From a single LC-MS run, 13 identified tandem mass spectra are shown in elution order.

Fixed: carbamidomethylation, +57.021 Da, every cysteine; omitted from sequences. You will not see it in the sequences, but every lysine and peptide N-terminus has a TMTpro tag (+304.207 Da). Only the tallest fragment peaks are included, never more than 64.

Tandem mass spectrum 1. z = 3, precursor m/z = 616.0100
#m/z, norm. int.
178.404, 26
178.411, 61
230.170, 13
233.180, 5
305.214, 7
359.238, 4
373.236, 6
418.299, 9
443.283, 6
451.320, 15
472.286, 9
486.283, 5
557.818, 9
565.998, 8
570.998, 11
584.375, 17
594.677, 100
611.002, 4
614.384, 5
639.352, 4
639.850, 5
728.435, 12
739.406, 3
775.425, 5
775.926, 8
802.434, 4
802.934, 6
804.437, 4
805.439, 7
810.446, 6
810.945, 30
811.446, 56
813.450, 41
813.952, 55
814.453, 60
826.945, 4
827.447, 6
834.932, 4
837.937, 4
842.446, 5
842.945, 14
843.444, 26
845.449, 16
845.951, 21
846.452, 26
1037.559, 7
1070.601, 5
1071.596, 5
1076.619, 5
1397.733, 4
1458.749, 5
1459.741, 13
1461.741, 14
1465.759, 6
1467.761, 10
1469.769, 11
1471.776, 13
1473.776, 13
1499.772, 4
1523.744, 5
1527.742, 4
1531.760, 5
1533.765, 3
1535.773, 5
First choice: LGNRPEM[+15.9949]NYK [90%]
PTMs: oxidation on M7; Matched intensity: 17%; Source protein: Phosphorylated adapter RNA export protein (PHAX, Q9H814); Position in protein: 207-216; Taxon: Homo sapiens
Annotated peaks:
mz,ion
594.68,precursor-CH4SO³⁺
451.32,y1
418.30,b1
1037.56,y6-CH4SO
305.21,intact tag
373.24,b4²⁺
614.38,y2
486.28,b6²⁺

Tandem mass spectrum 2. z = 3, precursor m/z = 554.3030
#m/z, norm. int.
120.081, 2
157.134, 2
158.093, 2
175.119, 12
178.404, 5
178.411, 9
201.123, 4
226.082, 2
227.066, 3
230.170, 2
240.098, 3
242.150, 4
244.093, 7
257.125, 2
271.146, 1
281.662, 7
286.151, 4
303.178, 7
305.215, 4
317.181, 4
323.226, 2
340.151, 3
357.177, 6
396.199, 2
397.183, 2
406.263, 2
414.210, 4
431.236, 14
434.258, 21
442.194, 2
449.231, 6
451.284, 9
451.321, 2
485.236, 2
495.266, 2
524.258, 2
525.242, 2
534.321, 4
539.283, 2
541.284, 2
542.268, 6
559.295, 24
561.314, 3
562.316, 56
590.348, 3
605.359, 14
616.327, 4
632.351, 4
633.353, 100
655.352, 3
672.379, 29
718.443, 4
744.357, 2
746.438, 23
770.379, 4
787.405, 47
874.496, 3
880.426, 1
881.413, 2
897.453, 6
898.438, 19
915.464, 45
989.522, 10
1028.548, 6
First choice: EQALQDLQQQR [99%]
PTMs: only the fixed ones; Matched intensity: 85%; Source protein: Early endosome antigen 1 (EEA1, Q15075); Position in protein: 747-757; Taxon: Homo sapiens
Annotated peaks:
mz,ion
633.35,b3
562.32,b2
787.41,y6
915.46,y7
672.38,y5
559.30,y4
746.44,b4
434.26,b1
898.44,y7-NH3
431.24,y3
605.36,a3
175.12,y1
989.52,b6
303.18,y2
244.09,QD internal
542.27,y4-NH3
1028.55,y8
449.23,y7-H2O²⁺
897.45,y7-H2O
357.18,LQD internal
770.38,y6-NH3
242.15,LQ internal
286.15,y2-NH3
718.44,a4
414.21,y3-NH3
534.32,a2
305.22,intact tag
616.33,b3-NH3
655.35,y5-NH3
874.50,b5
541.28,y4-H2O
257.13,QQ internal
158.09,y1-NH3
485.24,QDLQ internal
406.26,a1

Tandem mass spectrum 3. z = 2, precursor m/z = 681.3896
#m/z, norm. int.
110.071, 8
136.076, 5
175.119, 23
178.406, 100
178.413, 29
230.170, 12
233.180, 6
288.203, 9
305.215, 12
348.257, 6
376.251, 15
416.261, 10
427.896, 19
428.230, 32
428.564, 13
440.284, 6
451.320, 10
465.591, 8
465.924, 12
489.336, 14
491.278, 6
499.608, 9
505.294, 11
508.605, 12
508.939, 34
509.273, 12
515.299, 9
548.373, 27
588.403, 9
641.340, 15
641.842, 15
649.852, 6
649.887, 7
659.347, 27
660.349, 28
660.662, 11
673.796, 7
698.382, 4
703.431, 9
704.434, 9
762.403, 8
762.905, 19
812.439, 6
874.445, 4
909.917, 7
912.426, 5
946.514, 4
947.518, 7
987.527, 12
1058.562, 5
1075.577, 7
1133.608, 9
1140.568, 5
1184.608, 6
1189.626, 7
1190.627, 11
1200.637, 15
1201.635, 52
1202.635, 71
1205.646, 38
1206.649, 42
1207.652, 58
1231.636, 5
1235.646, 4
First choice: ALVDNEQLR [90%]
PTMs: only the fixed ones; Matched intensity: 15%; Source protein: Huntingtin-interacting protein 1-related protein (HIP1R, O75146); Position in protein: 405-413; Taxon: Homo sapiens
Annotated peaks:
mz,ion
659.35,y5
175.12,y1
376.25,b1
641.34,y5-H2O
489.34,b2
305.22,intact tag
416.26,y3
703.43,b4
288.20,y2
588.40,b3
348.26,a1
946.51,b6

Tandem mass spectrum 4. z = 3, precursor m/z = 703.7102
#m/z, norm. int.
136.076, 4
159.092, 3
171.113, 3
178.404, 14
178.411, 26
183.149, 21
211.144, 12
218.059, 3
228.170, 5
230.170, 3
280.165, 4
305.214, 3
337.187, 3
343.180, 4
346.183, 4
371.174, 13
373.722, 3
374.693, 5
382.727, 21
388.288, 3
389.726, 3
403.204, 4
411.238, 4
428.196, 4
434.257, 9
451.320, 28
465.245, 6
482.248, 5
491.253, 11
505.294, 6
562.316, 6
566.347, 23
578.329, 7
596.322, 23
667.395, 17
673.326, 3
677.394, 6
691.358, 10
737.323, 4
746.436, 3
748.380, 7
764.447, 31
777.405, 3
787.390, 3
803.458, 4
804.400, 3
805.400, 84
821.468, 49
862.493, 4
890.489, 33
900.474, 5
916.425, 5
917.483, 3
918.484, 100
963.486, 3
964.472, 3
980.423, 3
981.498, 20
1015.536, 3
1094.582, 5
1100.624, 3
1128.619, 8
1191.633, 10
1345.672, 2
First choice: EAGEGGLPLCGPTDK [99%]
PTMs: only the fixed ones; Matched intensity: 83%; Source protein: Histone-lysine N-methyltransferase, H3 lysine-79 specific (DOT1L, Q8TEK3); Position in protein: 1388-1402; Taxon: Homo sapiens
Annotated peaks:
mz,ion
918.48,b7
805.40,b6
821.47,y5
890.49,a7
764.45,y4
451.32,y1
566.35,y2
596.32,y8²⁺
382.73,y4²⁺
183.15,LP-CO internal
981.50,y6
667.40,y3
371.17,PLC internal
211.14,LP internal
491.25,y6²⁺
1191.63,y8
691.36,b4
434.26,b1
1128.62,b9
748.38,b5
505.29,b2
562.32,b3
1094.58,y7
900.47,b7-H2O
482.25,y6-H2O²⁺
428.20,PLCG internal
411.24,y5²⁺
803.46,y5-H2O
777.41,a6
964.47,y6-NH3
787.39,b6-H2O
171.11,GL internal
218.06,CG internal
746.44,y4-H2O
1100.62,a9
305.21,intact tag
373.72,y4-H2O²⁺
1015.54,b8
963.49,y6-H2O
1345.67,b11

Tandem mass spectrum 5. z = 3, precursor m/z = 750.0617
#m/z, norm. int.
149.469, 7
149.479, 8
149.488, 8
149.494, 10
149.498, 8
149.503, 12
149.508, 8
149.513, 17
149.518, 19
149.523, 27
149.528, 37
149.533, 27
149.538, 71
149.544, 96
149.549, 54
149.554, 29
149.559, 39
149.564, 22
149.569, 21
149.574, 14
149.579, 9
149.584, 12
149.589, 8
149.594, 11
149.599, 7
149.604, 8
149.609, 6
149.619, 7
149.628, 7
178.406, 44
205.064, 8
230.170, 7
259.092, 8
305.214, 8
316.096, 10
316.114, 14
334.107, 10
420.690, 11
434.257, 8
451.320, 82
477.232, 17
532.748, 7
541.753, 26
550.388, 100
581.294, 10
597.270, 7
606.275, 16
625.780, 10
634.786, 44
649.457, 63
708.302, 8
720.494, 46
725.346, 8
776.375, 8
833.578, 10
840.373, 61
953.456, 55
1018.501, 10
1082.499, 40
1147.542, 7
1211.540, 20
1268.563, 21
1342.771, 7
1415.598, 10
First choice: EM[+15.9949]SGDLEEGM[+15.9949]LAVVK [99%]
PTMs: oxidation on M2 and oxidation on M10; Matched intensity: 42%; Source protein: Annexin A11 (ANXA11, P50995); Position in protein: 413-427; Taxon: Homo sapiens
Annotated peaks:
mz,ion
550.39,y2
451.32,y1
649.46,y3
840.37,b5
953.46,b6
720.49,y4
1082.50,b7
1268.56,b9
1211.54,b8
316.11,EEG internal
1415.60,b10
833.58,y5
581.29,b2
1018.50,b7-CH4SO
316.10,EGM[+15.9949]-H2O internal
334.11,EGM[+15.9949] internal
776.38,b5-CH4SO
725.35,b4
434.26,b1
305.21,intact tag
1147.54,b8-CH4SO

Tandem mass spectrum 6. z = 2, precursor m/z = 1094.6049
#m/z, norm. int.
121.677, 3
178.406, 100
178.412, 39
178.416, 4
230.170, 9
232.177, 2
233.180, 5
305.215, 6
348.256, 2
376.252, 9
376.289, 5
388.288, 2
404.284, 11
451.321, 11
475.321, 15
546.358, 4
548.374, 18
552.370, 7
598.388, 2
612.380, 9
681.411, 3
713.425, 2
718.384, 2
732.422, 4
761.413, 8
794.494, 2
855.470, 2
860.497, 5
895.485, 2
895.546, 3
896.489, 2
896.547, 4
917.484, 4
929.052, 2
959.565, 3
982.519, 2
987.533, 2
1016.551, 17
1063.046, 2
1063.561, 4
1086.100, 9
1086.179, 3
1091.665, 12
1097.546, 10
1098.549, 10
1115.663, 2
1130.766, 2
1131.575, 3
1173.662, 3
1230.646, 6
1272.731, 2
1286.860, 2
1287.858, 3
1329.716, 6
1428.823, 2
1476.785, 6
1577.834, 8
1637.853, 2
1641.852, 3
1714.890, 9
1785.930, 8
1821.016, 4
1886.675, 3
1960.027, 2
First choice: AVAGEYSDPVTLETK [99%]
PTMs: only the fixed ones; Matched intensity: 26%; Source protein: FSD1-like protein (FSD1L, Q9BXM9); Position in protein: 284-298; Taxon: Homo sapiens
Annotated peaks:
mz,ion
475.32,b2
1091.67,y7
451.32,y1
1098.55,b8 M+1
1097.55,b8
1086.10,precursor-NH3²⁺
376.25,b1
552.37,y2
305.22,intact tag
546.36,b3
732.42,b5
896.55,y5 M+1
895.55,y5
681.41,y3
896.49,b6 M+1
348.26,a1
895.49,b6
982.52,b7
794.49,y4

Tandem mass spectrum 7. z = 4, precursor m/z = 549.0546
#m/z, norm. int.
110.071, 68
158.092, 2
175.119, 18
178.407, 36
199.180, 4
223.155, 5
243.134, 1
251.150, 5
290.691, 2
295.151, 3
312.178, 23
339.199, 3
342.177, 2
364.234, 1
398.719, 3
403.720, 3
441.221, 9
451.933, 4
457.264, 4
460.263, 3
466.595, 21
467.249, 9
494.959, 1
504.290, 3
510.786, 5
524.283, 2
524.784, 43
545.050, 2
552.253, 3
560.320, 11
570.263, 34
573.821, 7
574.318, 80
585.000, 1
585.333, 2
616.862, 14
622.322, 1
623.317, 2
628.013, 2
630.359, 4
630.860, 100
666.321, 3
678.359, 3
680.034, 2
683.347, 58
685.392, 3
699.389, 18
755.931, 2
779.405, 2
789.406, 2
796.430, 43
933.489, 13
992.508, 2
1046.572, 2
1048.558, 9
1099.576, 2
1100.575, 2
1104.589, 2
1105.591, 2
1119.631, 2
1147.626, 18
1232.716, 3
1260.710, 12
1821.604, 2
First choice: TRDELEVIHLIEEHR [99%]
PTMs: only the fixed ones; Matched intensity: 85%; Source protein: RNA-binding protein RO60 (RO60, P10155); Position in protein: 238-252; Taxon: Homo sapiens
Annotated peaks:
mz,ion
630.86,b8²⁺
574.32,b7²⁺
110.07,Imm-H
683.35,y5
524.78,b6²⁺
796.43,y6
570.26,y4
312.18,y2
466.60,b9³⁺
175.12,y1
1147.63,b7
699.39,b9²⁺
933.49,y7
1260.71,b8
467.25,y7²⁺
1048.56,b6
441.22,y3
251.15,IH internal
223.16,IH-CO internal
1232.72,a8
504.29,b10³⁺
398.72,y6²⁺
403.72,b4²⁺
460.26,b5²⁺
295.15,y2-NH3
339.20,b3²⁺
666.32,y5-NH3
552.25,y4-H2O
779.41,y6-NH3
1119.63,a7
628.01,b13³⁺
755.93,b10²⁺
1046.57,y8
585.33,b12³⁺ M+1
789.41,b4-NH3
342.18,y5²⁺
158.09,y1-NH3
585.00,b12³⁺
243.13,EL internal
364.23,IHL internal

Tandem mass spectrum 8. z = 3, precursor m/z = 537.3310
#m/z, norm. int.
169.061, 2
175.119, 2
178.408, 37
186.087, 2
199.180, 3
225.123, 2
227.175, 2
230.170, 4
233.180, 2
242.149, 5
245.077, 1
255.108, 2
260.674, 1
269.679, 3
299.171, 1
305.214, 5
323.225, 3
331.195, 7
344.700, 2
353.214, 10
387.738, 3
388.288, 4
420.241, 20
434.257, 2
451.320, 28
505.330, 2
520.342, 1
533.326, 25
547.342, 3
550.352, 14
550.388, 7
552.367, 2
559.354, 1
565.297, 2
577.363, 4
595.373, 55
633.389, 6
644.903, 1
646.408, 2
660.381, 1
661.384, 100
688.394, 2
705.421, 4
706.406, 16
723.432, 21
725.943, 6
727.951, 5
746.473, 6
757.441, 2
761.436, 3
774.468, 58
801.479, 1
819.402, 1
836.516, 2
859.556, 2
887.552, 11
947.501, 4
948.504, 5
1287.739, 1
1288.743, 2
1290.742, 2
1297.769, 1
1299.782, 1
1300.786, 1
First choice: DLQLLQGSK [99%]
PTMs: only the fixed ones; Matched intensity: 74%; Source protein: Fanconi anemia group I protein (FANCI, Q9NVI1); Position in protein: 340-348; Taxon: Homo sapiens
Annotated peaks:
mz,ion
661.38,b3
774.47,b4
595.37,y3
451.32,y1
533.33,b2
723.43,y4
420.24,b1
706.41,y4-NH3
887.55,b5
353.21,y4-H2O²⁺
746.47,a4
633.39,a3
305.21,intact tag
242.15,LQ internal
705.42,y4-H2O
577.36,y3-H2O
269.68,y2²⁺
199.18,LL-CO internal
836.52,y5
505.33,a2
186.09,QG internal
227.18,LL internal
757.44,b4-NH3
859.56,a5
260.67,y2-H2O²⁺
299.17,LQG internal
520.34,y2-H2O

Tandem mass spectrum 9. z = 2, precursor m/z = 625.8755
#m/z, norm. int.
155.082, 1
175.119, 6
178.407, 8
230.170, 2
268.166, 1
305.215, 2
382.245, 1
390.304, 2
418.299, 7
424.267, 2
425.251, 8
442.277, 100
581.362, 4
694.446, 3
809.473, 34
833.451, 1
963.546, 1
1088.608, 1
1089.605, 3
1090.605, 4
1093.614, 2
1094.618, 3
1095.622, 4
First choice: LYLDPGLR [99%]
PTMs: only the fixed ones; Matched intensity: 85%; Source protein: Multifunctional procollagen lysine hydroxylase and glycosyltransferase LH3 (PLOD3, O60568); Position in protein: 198-205; Taxon: Homo sapiens
Annotated peaks:
mz,ion
442.28,y4
809.47,b4
425.25,y4-NH3
418.30,b1
175.12,y1
581.36,b2
694.45,b3
390.30,a1
305.22,intact tag
424.27,y4-H2O
268.17,PGL internal
963.55,b6
155.08,PG internal
833.45,y7

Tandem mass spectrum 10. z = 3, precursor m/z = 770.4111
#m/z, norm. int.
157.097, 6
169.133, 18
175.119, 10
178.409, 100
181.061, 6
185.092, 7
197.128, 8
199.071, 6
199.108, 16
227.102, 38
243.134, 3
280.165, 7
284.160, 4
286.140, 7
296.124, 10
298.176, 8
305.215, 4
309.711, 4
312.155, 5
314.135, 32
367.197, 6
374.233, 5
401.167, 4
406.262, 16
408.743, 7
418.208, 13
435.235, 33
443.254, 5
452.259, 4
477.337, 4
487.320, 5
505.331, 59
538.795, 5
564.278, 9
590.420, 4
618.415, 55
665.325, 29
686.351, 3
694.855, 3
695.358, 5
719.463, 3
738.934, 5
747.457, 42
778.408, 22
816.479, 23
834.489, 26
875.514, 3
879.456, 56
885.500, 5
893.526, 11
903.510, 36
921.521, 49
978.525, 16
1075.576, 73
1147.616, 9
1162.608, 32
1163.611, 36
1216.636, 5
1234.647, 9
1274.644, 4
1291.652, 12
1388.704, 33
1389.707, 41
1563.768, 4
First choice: TVIESSPESPVTITEPYR [99%]
PTMs: only the fixed ones; Matched intensity: 84%; Source protein: Gem-associated protein 5 (GEMIN5, Q8TEQ6); Position in protein: 616-633; Taxon: Homo sapiens
Annotated peaks:
mz,ion
1075.58,y9
505.33,b2
879.46,y7
618.42,b3
921.52,b6
747.46,b4
1389.71,y12 M+1
227.10,PE internal
1163.61,y10 M+1
903.51,b6-H2O
1388.70,y12
435.24,y3
1162.61,y10
314.14,SPE internal
665.33,y5
834.49,b5
816.48,b5-H2O
778.41,y6
169.13,PV-CO internal
406.26,b1
978.53,y8
199.11,PE-CO internal
418.21,y3-NH3
1291.65,y11
893.53,a6
175.12,y1
296.12,SPE-H2O internal
1147.62,b8
564.28,y4
1234.65,b9
197.13,PV internal
298.18,PVT internal
185.09,SP internal
280.17,PVT-H2O internal
157.10,SP-CO internal
1216.64,b9-H2O
695.36,y12²⁺ M+1
487.32,b2-H2O
590.42,a3
401.17,ESSP internal
284.16,SPV internal
477.34,a2
305.22,intact tag
719.46,a4
243.13,IE internal
694.86,y12²⁺

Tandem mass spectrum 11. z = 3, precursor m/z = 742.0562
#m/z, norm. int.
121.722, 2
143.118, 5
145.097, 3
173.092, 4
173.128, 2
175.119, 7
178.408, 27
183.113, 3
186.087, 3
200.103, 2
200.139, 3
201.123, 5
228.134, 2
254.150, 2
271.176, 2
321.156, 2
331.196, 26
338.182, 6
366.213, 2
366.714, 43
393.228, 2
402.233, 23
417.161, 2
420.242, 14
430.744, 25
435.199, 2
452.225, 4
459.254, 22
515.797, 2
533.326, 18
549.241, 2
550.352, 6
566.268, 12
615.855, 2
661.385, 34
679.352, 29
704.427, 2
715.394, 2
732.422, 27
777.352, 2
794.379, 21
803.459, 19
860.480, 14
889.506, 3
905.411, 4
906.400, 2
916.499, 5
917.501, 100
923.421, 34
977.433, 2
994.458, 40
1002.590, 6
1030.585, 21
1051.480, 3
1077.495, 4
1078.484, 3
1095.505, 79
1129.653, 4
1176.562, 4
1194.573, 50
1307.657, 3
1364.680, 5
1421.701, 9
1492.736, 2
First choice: DIQAAGGIVTAEDLNNYR [99%]
PTMs: only the fixed ones; Matched intensity: 76%
Annotated peaks:
mz,ion
917.50,b7
1095.51,y9
1194.57,y10
994.46,y8
923.42,y7
661.39,b3
679.35,y5
732.42,b4
794.38,y6
1030.59,b8
803.46,b5
533.33,b2
420.24,b1
860.48,b6
566.27,y4
1421.70,y13
175.12,y1
338.18,y2
1002.59,a8
201.12,VT internal
1364.68,y12
1176.56,y10-H2O
1077.50,y9-H2O
1129.65,b9
452.23,y3
173.09,TA internal
905.41,y7-H2O
1078.48,y9-NH3
1307.66,y11
200.14,LN-CO internal
183.11,VT-H2O internal
145.10,TA-CO internal
186.09,AGG internal
889.51,a7
704.43,a4
173.13,VT-CO internal
435.20,y3-NH3
906.40,y7-NH3
549.24,y4-NH3
200.10,QA internal
228.13,LN internal
417.16,TAED internal
977.43,y8-NH3
1492.74,y14
321.16,y2-NH3
715.39,b4-NH3
777.35,y6-NH3

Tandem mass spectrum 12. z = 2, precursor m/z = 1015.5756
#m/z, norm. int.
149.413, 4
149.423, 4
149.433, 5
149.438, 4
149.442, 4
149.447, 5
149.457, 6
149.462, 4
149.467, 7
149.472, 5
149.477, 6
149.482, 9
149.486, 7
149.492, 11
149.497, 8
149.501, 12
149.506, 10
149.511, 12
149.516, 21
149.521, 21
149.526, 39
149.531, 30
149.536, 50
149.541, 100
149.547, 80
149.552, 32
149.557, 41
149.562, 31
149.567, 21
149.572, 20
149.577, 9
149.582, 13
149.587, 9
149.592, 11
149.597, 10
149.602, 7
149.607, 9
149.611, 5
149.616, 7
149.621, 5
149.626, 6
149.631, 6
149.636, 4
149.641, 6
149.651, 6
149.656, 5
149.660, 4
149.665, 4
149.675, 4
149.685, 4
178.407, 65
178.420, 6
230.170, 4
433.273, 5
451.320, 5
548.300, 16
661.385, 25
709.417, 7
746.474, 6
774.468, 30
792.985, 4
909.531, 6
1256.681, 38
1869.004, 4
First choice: QDLIPSYSLGSNK [90%]
PTMs: only the fixed ones; Matched intensity: 14%; Source protein: Kinesin-like protein KIF13B (KIF13B, Q9NQT8); Position in protein: 1393-1405; Taxon: Homo sapiens
Annotated peaks:
mz,ion
1256.68,y9
774.47,b4
661.39,b3
548.30,b2
709.42,y4
746.47,a4
909.53,y6
451.32,y1
433.27,b1

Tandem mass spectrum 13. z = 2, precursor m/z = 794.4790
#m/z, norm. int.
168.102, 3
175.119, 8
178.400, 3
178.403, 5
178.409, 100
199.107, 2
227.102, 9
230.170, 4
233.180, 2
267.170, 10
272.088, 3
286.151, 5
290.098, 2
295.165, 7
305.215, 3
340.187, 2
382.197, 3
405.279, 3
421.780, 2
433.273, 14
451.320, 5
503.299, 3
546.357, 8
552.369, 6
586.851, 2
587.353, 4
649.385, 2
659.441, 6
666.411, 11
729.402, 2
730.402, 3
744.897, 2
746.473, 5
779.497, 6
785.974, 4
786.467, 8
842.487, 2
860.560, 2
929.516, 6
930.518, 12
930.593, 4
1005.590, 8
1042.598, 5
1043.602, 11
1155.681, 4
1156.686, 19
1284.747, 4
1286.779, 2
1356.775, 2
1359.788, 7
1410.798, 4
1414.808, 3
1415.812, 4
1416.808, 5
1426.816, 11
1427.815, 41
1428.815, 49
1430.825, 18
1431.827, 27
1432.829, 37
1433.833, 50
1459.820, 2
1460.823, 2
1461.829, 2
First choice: QLLSLAANGIQR [90%]
PTMs: only the fixed ones; Matched intensity: 12%; Source protein: Nucleoporin p58/p45 (NUP58, Q9BVL2); Position in protein: 292-303; Taxon: Homo sapiens
Annotated peaks:
mz,ion
433.27,b1
175.12,y1
546.36,b2
929.52,y9
659.44,b3
746.47,b4
286.15,y2-NH3
1042.60,y10
1155.68,y11
930.59,b6
305.22,intact tag
405.28,a1
842.49,y8
729.40,y7

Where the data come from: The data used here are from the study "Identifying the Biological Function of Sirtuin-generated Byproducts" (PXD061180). The origin of the sample is Homo sapiens. Recorded for this sample: strain: HCT116; material: cell lysate; extract: soluble fraction after 48-58 °C heat gradient; multiplexed treatments: water control, O-acetyl-ADP-ribose, ADP-ribose, nicotinamide, NAD, AMP (1 mM each). Peptides were produced with trypsin as the protease. Fragment spectra were generated by HCD and measured on Orbitrap Fusion Lumos.